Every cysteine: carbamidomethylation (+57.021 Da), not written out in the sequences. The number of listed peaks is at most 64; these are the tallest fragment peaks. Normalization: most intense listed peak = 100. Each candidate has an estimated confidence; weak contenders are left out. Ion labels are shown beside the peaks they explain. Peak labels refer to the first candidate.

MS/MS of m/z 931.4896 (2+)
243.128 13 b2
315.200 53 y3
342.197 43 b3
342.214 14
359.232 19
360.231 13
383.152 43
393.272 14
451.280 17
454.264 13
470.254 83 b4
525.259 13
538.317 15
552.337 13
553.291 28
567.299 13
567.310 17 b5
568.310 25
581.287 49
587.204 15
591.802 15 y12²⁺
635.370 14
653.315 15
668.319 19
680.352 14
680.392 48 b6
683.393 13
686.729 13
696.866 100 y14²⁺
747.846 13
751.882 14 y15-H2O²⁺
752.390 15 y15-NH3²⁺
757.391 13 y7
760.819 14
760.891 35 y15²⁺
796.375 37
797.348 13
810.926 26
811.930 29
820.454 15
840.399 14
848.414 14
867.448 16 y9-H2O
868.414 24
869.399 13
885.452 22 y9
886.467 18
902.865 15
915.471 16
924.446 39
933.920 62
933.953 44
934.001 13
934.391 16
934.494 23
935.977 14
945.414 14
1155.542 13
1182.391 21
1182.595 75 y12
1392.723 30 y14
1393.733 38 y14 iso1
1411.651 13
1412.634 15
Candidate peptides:
1) IEVQPLPAEGALEEAPAK | 85%
Modifications: none | Elemental formula: C83H136N20O28 | Monoisotopic mass: 1860.9833 Da | Error: -10.0 ppm | Backbone bonds with an ion: 8 of 17 | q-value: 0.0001 | Measured neutral mass: 1860.965 Da | Specificity: one end was not made by the enzyme | Order taken from the database: I1-E2, P7-E9, G10-A11, L12-A15, P16-K18

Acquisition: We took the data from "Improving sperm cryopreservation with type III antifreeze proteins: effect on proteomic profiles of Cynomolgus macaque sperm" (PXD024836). Sample details: organism: Macaca fascicularis; material: sperm. Digested with trypsin. Tandem mass spectra were obtained on timsTOF Pro.